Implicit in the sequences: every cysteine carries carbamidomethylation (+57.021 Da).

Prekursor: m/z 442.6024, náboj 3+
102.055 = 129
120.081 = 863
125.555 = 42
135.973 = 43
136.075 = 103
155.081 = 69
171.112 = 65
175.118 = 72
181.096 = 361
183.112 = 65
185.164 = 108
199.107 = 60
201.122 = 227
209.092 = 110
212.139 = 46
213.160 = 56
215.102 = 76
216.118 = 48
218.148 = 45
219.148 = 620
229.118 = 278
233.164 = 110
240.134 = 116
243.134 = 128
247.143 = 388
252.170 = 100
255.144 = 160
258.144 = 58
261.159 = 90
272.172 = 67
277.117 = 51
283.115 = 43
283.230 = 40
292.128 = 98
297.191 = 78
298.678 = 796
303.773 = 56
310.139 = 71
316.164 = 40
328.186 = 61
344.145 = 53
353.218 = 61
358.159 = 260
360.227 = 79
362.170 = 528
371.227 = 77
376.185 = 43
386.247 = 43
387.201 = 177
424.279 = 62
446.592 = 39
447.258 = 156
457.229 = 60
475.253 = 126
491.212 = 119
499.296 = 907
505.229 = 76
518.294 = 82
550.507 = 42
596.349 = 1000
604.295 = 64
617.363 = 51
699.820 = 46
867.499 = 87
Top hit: VFLVSALPGGLPR
Confidence: near certain, 99%
Alternative assignments: nothing close
Chemical formula: C63H104N16O15
Explained intensity: 58%
From protein: Uncharacterized protein LOC116287108 (LOC116287108, A0A6P8HA61)
Residues: 780-792
Stretches of unproven order: V1-F2, S5-A6, G9-L11
Explained peaks: 120.081 (immonium F), 155.081 (int. PG), 171.112 (int. GL), 175.118 (y1), 185.164 (int. LV-CO), 213.160 (int. LV), 219.148 (a2), 233.164 (int. FL-CO), 240.134 (int. VSA-H2O), 247.143 (b2), 255.144 (y2-NH3), 258.144 (int. VSA), 261.159 (int. FL), 272.172 (y2), 298.678 (y6 2+), 360.227 (b3), 371.227 (int. LVSA), 447.258 (int. FLVS), 499.296 (y5), 596.349 (y6), 617.363 (b6), 867.499 (y9)

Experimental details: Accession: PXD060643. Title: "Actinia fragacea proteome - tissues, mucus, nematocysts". The origin of the sample is Actinia fragacea. Conditions of this sample: material: nematocysts; extract: SDT buffer protein extract, trypsin digest. Enzyme: trypsin. Mass spectrometer used: Q Exactive HF.